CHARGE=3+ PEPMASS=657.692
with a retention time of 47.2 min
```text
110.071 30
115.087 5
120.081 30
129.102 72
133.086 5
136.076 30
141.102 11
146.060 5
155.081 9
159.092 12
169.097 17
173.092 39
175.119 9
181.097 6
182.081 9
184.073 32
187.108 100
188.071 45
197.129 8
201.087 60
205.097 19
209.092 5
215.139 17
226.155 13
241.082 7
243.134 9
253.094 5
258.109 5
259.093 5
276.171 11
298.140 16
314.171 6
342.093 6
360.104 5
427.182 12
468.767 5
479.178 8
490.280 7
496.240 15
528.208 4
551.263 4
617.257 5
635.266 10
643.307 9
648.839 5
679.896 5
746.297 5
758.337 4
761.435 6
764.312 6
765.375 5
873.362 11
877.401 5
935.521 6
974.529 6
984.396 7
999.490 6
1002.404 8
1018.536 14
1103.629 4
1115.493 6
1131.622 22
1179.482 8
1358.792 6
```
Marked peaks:
mz,ion
136.08,imm. Y
169.10,y2-H2O
187.11,y2
226.16,b2
298.14,y3-H2O
427.18,y4-H2O
679.90,b11++
761.44,b6
935.52,y9-H2O
1018.54,b8
1103.63,a9
1131.62,b9
1358.79,b11
Candidate peptides:
1) KPKLMYQELKVPAEEPA - 90%
Molecular formula: C90H147N21O26S
Theoretical neutral mass: 1970.0547 Da
Cleavages seen: 6 of 16
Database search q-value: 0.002
Organism: Homo sapiens
Neutral mass: 1970.054 Da
Another precursor seems to contribute: AELEDDFKEGY (2+, m/z 658.29): y1 182.08, b2 201.09, b3 314.17, y4 496.24, y5 643.31, y6 758.34, y7 873.36, y8 1002.40, y9 1115.49

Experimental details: Taxon: Homo sapiens. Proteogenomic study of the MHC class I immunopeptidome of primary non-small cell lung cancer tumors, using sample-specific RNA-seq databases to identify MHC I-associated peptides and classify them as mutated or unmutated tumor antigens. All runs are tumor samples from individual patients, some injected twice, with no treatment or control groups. Conditions of this sample: material: lung tumor tissue; clinical group: non-small cell lung carcinoma; extract: MHC class I immunoprecipitation (W6/32), eluted peptides. Digestion: none; peptides measured without protease treatment. What were the spectra measured on? orbitrap.